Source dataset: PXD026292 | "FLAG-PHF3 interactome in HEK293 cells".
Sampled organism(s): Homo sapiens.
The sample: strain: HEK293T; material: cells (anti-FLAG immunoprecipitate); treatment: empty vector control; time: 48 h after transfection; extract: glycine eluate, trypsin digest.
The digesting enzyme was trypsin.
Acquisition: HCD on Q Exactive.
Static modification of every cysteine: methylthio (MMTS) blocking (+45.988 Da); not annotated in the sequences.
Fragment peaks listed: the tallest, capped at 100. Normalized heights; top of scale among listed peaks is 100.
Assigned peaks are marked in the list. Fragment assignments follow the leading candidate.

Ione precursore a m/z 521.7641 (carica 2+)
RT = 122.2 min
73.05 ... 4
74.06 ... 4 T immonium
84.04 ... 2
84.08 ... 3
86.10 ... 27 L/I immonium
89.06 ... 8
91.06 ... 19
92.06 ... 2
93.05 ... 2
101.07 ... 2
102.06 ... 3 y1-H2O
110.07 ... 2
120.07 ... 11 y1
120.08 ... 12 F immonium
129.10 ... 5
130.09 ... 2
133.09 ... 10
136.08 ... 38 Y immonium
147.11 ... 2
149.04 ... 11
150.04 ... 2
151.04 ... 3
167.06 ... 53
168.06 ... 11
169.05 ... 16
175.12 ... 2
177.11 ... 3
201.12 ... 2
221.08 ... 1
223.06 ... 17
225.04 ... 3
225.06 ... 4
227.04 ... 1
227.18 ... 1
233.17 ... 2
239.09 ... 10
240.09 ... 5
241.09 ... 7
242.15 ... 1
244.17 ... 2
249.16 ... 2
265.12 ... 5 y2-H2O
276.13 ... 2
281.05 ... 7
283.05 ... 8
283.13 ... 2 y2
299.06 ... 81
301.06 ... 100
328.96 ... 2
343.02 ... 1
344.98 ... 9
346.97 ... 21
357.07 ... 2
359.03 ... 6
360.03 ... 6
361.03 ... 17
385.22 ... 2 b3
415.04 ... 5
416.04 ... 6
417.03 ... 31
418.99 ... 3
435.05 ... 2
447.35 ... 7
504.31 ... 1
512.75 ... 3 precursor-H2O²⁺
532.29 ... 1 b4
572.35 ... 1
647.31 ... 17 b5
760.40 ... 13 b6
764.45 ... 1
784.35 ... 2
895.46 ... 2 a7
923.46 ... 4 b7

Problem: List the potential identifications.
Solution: RIDFDLYT, almost certain

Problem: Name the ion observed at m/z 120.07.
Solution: Assignment for m/z 120.07: y1, i.e. the last residue (T), charge 1+.

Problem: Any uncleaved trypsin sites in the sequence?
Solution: After R1; 1 in total.